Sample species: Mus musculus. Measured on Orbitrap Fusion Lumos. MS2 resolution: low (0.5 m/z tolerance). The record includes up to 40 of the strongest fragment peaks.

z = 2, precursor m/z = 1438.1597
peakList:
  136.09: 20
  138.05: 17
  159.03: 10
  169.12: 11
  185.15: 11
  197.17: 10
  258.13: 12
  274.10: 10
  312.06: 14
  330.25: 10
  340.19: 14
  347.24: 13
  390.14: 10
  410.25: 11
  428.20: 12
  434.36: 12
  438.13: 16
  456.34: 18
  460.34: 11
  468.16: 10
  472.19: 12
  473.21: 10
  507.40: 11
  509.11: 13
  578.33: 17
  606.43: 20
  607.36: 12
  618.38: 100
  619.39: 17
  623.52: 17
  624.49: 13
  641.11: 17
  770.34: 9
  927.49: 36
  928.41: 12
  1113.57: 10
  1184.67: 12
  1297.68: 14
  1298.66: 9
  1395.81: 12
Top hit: unidentified